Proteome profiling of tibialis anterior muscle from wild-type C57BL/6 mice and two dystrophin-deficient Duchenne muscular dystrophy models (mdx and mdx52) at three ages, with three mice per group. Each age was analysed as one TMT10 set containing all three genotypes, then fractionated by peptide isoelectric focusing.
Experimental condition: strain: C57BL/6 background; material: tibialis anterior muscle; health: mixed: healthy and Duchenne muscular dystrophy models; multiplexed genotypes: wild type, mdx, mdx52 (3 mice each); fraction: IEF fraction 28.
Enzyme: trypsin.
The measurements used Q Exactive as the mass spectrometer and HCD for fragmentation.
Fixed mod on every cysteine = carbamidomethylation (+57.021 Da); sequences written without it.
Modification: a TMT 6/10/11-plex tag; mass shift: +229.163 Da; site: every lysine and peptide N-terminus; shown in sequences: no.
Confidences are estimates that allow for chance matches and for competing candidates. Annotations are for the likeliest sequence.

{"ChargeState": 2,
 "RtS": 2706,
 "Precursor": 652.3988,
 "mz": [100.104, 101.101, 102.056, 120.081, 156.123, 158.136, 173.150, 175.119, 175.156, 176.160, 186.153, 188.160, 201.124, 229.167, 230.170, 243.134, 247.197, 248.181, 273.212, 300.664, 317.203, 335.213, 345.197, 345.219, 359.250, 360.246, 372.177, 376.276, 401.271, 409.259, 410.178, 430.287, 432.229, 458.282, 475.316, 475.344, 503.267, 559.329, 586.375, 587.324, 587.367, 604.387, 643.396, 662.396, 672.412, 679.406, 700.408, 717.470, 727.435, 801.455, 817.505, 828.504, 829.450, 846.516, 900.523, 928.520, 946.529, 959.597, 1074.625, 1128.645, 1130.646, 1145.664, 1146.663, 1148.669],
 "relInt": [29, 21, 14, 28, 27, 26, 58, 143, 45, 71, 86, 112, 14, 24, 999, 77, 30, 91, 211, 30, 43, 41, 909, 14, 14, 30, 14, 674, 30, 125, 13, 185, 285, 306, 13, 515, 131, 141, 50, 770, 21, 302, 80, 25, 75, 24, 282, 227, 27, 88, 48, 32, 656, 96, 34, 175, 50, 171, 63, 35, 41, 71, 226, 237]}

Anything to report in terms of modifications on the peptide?
No modification to report.

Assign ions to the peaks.
intact tag (230.170), b1 (345.197), b3 (587.324), y1 (376.276), b5 (829.450), y2 (475.344), b2 (458.282), y3 (604.387), b4 (700.408), y4 (717.470), a2 (430.287), b6 (928.520), y6 (959.597), a3 (559.329), y5 (846.516), a5 (801.455), prec-H2O(2+) (643.396), internal LE (243.134), a4 (672.412), y3-H2O (586.375), a1 (317.203), a6 (900.523), y5-H2O (828.504), y1-NH3 (359.250), imm. E (102.056), internal ELE (372.177)

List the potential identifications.
  DLELEVK (prob. 99%)